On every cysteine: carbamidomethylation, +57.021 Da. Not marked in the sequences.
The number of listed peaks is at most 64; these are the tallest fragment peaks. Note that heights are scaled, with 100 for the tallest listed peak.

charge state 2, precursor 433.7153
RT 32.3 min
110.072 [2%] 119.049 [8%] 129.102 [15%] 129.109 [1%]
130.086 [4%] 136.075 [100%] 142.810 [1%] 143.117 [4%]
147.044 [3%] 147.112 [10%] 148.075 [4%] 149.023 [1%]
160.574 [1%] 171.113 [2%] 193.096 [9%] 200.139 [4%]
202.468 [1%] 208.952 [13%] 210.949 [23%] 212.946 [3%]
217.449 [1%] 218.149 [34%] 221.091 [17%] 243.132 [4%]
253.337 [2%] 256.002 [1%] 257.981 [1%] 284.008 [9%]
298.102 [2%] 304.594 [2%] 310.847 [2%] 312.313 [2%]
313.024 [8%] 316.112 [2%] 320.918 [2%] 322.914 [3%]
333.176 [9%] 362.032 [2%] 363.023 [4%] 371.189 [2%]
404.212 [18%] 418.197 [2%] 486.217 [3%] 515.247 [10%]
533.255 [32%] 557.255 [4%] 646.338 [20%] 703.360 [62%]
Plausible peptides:
#1 YGIQ[+0.9840]ADAK 99%
Formula: C38H59N9O14 | Theoretical neutral mass: 865.4181 Da | Error: -2.4 ppm | Matched intensity: 77% | Source protein: Fermitin family homolog 2 (FERMT2, Q96AC1) | Order not fixed by the main ion series: none
Peak assignments:
110.072 [2%] [?] 119.049 [8%] [?] 129.102 [15%] [y1-H2O] 129.109 [1%] [?]
130.086 [4%] [y1-NH3] 136.075 [100%] [imm(Y)] 142.810 [1%] [?] 143.117 [4%] [int(GI-CO)]
147.044 [3%] [?] 147.112 [10%] [y1] 148.075 [4%] [?] 149.023 [1%] [?]
160.574 [1%] [?] 171.113 [2%] [int(GI)] 193.096 [9%] [a2] 200.139 [4%] [y2-H2O]
202.468 [1%] [?] 208.952 [13%] [?] 210.949 [23%] [?] 212.946 [3%] [?]
217.449 [1%] [?] 218.149 [34%] [y2] 221.091 [17%] [b2] 243.132 [4%] [int(IQ[+0.9840])]
253.337 [2%] [?] 256.002 [1%] [?] 257.981 [1%] [?] 284.008 [9%] [?]
298.102 [2%] [?] 304.594 [2%] [?] 310.847 [2%] [?] 312.313 [2%] [?]
313.024 [8%] [?] 316.112 [2%] [int(Q[+0.9840]AD)] 320.918 [2%] [?] 322.914 [3%] [?]
333.176 [9%] [y3] 362.032 [2%] [?] 363.023 [4%] [?] 371.189 [2%] [int(GIQ[+0.9840]A)]
404.212 [18%] [y4] 418.197 [2%] [?] 486.217 [3%] [?] 515.247 [10%] [y5-H2O]
533.255 [32%] [y5] 557.255 [4%] [?] 646.338 [20%] [y6] 703.360 [62%] [y7]

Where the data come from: Source organism: Homo sapiens. The proteins were cleaved with trypsin. The fragmentation method was HCD.